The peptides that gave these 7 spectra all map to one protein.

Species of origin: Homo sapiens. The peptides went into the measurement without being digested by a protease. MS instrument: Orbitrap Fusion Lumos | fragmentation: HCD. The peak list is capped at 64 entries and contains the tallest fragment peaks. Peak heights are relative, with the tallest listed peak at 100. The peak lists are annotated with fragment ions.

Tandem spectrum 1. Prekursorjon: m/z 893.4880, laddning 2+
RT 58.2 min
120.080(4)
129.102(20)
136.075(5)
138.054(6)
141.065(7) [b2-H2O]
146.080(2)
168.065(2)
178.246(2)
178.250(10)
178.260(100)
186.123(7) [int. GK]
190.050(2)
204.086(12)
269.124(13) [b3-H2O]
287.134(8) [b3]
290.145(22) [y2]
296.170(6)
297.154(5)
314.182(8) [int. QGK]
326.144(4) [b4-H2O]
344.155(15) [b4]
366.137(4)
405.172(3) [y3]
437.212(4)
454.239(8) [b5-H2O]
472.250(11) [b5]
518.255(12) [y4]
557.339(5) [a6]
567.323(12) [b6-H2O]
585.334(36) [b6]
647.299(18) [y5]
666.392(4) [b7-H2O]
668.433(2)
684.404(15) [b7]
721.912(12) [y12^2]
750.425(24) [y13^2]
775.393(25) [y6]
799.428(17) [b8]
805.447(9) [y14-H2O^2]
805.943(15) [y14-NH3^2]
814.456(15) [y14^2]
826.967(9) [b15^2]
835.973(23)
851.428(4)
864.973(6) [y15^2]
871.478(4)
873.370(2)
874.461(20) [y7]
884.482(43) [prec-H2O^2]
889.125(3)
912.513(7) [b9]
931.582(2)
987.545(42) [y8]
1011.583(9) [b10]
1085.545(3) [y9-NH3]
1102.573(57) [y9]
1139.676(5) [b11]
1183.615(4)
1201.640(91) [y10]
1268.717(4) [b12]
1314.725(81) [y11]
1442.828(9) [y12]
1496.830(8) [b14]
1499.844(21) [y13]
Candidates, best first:
- GTQGKIVDLVKELDRD 0.99

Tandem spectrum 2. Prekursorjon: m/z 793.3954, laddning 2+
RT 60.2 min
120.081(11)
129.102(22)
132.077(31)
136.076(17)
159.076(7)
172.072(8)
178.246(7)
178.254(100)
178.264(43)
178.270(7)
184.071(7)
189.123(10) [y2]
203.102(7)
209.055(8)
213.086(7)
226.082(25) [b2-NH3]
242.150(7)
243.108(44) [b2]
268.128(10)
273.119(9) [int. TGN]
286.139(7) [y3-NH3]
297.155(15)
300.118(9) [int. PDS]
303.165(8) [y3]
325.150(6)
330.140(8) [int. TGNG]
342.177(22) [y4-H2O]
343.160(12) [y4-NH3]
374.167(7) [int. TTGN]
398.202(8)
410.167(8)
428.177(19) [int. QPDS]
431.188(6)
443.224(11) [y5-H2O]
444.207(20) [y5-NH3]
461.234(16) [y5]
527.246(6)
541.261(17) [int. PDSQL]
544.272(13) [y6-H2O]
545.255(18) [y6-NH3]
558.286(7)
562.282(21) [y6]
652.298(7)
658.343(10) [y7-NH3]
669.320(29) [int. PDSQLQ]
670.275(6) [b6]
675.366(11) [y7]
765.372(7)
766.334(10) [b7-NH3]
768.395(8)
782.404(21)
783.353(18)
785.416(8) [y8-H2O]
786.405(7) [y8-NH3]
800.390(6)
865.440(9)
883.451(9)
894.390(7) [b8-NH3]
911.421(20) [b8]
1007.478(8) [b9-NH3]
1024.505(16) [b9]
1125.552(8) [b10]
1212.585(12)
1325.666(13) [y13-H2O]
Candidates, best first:
- NQPDSQLQLTTGNGL 0.99

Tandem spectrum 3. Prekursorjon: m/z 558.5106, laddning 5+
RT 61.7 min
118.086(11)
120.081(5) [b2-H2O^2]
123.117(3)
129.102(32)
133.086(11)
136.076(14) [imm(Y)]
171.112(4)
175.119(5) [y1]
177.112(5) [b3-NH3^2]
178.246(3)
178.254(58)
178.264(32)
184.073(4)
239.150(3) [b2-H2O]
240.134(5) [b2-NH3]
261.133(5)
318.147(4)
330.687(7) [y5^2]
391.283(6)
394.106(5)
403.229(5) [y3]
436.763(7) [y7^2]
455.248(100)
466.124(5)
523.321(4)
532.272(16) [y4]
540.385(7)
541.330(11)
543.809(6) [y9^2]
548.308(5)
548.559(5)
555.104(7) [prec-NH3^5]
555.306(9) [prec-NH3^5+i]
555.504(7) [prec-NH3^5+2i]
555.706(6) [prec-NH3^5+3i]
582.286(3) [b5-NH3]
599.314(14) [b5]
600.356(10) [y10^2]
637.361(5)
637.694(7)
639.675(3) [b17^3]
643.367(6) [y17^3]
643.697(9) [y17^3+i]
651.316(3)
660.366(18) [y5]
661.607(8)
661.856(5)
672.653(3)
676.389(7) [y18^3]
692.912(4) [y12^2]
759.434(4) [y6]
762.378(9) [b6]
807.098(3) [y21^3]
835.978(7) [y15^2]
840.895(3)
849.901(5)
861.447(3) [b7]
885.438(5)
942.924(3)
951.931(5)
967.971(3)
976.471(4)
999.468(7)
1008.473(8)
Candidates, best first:
- KQINDYVEKGTQGKIVDLVKELDR 0.99

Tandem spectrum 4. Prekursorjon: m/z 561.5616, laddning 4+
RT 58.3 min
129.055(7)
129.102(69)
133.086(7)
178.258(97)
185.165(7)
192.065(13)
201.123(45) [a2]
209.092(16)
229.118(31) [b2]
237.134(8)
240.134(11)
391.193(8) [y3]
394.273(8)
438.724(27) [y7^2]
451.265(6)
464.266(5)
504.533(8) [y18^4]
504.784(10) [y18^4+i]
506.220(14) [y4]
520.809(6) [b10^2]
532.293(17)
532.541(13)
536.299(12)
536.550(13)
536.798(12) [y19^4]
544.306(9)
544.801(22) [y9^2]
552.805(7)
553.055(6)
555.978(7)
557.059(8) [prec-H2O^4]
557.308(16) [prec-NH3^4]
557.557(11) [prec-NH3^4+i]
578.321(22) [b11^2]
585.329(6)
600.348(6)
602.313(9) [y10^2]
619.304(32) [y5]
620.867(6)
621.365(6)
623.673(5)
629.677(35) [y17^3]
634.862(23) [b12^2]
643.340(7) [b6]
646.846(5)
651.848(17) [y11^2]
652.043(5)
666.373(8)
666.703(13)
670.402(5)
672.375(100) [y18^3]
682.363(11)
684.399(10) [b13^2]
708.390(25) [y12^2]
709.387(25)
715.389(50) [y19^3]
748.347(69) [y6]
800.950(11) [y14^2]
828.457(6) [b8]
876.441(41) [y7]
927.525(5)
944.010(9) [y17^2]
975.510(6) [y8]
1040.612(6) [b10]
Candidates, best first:
- VEKGTQGKIVDLVKELDRDT 0.99

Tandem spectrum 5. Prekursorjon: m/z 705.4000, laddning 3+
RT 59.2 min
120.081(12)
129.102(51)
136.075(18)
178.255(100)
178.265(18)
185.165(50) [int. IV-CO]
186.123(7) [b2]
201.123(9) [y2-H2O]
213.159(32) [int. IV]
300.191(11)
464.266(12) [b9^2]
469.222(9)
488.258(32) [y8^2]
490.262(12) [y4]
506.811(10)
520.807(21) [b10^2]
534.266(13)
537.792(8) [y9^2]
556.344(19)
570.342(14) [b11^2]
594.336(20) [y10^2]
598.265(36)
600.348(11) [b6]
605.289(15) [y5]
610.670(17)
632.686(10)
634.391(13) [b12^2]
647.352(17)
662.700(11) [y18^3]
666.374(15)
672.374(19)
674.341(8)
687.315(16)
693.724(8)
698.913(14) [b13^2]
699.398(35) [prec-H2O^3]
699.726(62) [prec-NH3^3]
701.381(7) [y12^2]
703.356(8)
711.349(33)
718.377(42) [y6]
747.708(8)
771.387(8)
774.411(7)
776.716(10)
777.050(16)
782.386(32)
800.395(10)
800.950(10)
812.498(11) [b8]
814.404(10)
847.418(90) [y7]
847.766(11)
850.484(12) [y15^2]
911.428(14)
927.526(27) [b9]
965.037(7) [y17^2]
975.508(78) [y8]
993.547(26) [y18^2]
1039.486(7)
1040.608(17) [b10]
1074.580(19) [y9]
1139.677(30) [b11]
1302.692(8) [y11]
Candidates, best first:
- KGTQGKIVDLVKELDRDTV 0.99

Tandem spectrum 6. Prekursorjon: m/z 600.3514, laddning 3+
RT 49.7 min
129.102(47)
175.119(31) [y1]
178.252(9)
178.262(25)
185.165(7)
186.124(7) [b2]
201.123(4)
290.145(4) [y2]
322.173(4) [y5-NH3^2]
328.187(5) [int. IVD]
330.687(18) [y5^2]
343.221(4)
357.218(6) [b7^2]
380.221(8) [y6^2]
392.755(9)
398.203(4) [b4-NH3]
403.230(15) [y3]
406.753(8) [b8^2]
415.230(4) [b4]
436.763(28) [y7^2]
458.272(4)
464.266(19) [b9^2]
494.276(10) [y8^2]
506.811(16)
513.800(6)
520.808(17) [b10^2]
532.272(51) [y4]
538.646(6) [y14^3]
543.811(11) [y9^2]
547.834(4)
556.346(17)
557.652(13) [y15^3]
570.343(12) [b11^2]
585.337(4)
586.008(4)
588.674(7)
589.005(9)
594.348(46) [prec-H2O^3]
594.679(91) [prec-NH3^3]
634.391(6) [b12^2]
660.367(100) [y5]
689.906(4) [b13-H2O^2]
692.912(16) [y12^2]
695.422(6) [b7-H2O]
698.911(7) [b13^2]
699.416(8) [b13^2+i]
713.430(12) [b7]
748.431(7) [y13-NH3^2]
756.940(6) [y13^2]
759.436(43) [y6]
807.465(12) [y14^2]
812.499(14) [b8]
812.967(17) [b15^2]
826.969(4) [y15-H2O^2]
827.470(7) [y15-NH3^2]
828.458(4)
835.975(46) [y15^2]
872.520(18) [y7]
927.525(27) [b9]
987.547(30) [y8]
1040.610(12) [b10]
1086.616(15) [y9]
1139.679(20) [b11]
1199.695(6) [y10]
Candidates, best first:
- KGTQGKIVDLVKELDR 0.99

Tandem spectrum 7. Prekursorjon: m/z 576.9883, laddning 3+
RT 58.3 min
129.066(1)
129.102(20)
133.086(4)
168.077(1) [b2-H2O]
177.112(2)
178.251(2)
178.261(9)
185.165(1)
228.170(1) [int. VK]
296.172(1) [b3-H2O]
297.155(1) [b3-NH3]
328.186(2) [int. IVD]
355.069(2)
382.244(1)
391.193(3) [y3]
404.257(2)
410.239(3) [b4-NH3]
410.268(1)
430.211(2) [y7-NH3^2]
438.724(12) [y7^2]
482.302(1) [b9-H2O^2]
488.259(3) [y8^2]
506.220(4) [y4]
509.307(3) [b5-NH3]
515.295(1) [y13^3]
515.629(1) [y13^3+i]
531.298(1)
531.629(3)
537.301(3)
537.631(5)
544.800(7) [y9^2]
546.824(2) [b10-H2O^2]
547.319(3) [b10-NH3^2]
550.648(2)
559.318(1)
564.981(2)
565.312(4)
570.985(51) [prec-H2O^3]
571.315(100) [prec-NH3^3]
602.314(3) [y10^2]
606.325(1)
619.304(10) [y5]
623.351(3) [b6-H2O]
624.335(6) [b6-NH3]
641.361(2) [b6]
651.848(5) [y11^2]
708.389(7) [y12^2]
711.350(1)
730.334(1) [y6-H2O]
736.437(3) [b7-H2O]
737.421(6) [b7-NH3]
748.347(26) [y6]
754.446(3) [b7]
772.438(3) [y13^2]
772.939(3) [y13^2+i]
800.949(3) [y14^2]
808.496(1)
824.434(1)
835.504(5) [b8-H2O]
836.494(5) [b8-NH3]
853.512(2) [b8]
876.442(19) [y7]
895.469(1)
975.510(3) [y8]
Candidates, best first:
- QGKIVDLVKELDRDT 0.99

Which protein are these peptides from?
Alpha-1-antitrypsin (SERPINA1, P01009).

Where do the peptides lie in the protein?
NQPDSQLQLTTGNGL (128-142), KQINDYVEKGTQGKIVDLVKELDR (179-202), VEKGTQGKIVDLVKELDRDT (185-204), KGTQGKIVDLVKELDR (187-202), KGTQGKIVDLVKELDRDTV (187-205), GTQGKIVDLVKELDRD (188-203), QGKIVDLVKELDRDT (190-204).

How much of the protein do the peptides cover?
Coverage: 42 of 418 residues, 10%.